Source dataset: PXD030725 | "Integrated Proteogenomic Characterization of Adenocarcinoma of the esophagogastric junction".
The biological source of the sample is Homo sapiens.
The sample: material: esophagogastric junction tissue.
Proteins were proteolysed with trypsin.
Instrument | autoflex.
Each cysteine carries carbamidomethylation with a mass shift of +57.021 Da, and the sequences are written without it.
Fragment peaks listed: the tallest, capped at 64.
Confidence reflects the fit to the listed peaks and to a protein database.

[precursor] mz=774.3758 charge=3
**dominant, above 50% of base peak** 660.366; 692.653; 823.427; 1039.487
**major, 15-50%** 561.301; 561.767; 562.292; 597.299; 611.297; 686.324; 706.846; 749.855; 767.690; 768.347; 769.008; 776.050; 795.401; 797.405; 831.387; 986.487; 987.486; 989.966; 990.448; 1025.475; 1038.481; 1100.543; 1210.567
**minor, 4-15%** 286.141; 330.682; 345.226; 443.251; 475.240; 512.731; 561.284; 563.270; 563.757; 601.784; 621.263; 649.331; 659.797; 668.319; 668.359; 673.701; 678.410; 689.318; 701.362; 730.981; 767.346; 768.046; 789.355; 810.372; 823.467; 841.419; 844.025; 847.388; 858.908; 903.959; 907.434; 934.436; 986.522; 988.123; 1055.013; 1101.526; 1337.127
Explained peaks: 286.141 is internal DGL; 330.682 is y6²⁺; 345.226 is y3; 561.301 is y5; 561.767 is b11²⁺; 611.297 is b12²⁺; 659.797 is b13-NH3²⁺; 660.366 is y6; 668.319 is b13²⁺; 749.855 is b14²⁺; 823.427 is y7; 831.387 is b15²⁺; 986.487 is y8; 1025.475 is b10; 1100.543 is y9
Peptide candidates: {"VDGLMIHSGDPVNYYVDTAVR": "probable"}
Mods: none
Formula: C102H157N27O33S
Monoisotopic mass: 2320.1158 Da
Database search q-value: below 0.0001
Protein: Small ribosomal subunit protein uS3 (RPS3, P23396)
Taxon: Homo sapiens
Measured neutral mass: 2320.106 Da
Specificity: one end was not made by the enzyme